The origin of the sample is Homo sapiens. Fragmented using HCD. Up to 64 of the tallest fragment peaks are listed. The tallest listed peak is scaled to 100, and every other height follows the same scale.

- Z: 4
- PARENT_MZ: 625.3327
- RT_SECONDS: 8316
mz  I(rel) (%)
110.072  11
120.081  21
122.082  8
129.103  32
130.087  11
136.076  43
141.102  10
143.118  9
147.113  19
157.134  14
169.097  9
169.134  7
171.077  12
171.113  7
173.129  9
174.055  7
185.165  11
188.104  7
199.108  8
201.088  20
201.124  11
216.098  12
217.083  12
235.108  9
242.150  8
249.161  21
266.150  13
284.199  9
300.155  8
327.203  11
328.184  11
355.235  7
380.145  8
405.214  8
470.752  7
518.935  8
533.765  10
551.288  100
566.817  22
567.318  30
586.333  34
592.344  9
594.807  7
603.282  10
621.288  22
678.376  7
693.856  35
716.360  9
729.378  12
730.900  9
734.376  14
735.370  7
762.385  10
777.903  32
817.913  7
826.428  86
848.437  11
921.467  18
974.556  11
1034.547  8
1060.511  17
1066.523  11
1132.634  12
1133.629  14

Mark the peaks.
{"120.081": "immonium F", "129.103": "y1-H2O", "130.087": "y1-NH3", "136.076": "immonium Y", "141.102": "internal PA-CO", "143.118": "internal GL-CO", "147.113": "y1", "169.097": "internal PA", "171.113": "internal GL", "199.108": "internal PT", "217.083": "b2", "235.108": "internal YA", "242.150": "internal AGL", "266.150": "internal PPA", "284.199": "internal GLI", "327.203": "internal PTK", "355.235": "internal AGLI", "380.145": "b3", "405.214": "internal YAGL", "518.935": "y14 3+", "551.288": "y15 3+", "586.333": "y5", "592.344": "internal PPAPTK", "594.807": "y10 2+", "603.282": "b6-H2O", "621.288": "b6", "693.856": "y12 2+", "716.360": "b7-H2O", "729.378": "y13 2+", "734.376": "b7", "777.903": "y14 2+", "817.913": "y15-NH3 2+", "826.428": "y15 2+", "848.437": "y7", "1060.511": "y9"}

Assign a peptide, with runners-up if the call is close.
TDYAGLIIPPAPTKPDFDGPREK
Reliability: 0.99

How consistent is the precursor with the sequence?
The theoretical value, m/z 625.3286, yields a relative error of +6.6 ppm.

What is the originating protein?
Sorting nexin-5 (SNX5, Q9Y5X3), residues 83 to 105.

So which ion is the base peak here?
Peak at m/z 551.288, assigned y15 3+: the last 15 residues (PPAPTKPDFDGPREK), charge 3+.